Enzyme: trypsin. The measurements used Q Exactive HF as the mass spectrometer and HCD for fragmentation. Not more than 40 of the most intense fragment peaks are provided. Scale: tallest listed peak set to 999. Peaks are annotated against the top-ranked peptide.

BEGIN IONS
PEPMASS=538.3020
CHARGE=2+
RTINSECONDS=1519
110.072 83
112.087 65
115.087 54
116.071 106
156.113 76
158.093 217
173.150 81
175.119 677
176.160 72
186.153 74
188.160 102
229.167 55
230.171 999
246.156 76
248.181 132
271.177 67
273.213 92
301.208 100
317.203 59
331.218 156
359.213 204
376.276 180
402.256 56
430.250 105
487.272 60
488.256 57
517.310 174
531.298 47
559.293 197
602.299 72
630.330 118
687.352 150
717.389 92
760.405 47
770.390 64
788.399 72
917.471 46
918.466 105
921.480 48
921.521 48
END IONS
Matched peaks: 175.12 = y1 +R, 517.31 = y5, 717.39 = y7 +AE, 359.21 = b1 +(tmt)-E, 430.25 = b2 +A, 559.29 = b3 +E, 630.33 = b4 +A, 687.35 = b5 +G, 788.40 = b6 +T, 158.09 = y1-NH3, 271.18 = y2-NH3, 770.39 = b6-H2O, 331.22 = a1, 402.26 = a2, 531.30 = a3, 760.41 = a6, 112.09 = immonium R-NH3, 230.17 = tag ion
Proposed peptide: (tmt)-EAEAGTIR
Confidence in the match: 99%
Formula: C42[13C]4H79N12[15N]O16 | Precursor mass error: +2.1 ppm | Measured neutral mass: 1074.589 Da | Order not fixed by the main ion series: none